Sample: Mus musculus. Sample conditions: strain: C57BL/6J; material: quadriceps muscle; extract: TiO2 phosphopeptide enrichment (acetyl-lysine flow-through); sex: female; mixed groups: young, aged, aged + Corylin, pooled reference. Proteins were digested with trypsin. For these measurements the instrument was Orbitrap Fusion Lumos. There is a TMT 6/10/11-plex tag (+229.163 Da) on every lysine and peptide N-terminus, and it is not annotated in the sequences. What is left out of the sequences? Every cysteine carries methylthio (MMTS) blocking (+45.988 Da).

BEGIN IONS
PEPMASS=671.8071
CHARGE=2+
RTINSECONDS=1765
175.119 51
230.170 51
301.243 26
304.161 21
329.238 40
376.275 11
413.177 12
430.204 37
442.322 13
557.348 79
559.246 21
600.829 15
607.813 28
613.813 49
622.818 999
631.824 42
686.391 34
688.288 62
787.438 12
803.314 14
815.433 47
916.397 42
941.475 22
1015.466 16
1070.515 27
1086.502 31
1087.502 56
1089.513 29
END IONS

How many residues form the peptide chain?
It contains 9 residues.

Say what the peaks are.
175.119 = y(1)+ +R, 304.161 = y(2)+ +E, 329.238 = b(1)+ +V, 442.322 = b(2)+ +L, 557.348 = b(3)+ +D, 686.391 = b(4)+ +E, 815.433 = b(5)+ +E, 430.204 = y(4)-H3PO4+, 559.246 = y(5)-H3PO4+, 688.288 = y(6)-H3PO4+, 803.314 = y(7)-H3PO4+, 916.397 = y(8)-H3PO4+, 941.475 = b(7)-H3PO4+, 1070.515 = b(8)-H3PO4+, 301.243 = a(1)+, 787.438 = a(5)+, 622.818 = prec-H3PO4++, 230.170 = tag ion

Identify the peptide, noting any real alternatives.
1. VLDEEGS(+79.97)ER, probability 99%

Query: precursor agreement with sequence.
The error is -1.5 ppm, given a calculated m/z of 671.8081.

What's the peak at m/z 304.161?
The signal at m/z 304.161 is annotated y(2)+: the last 2 residues (ER), charge 1+.

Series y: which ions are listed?
y1 and y2.

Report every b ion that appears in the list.
b1, b2, b3, b4 and b5.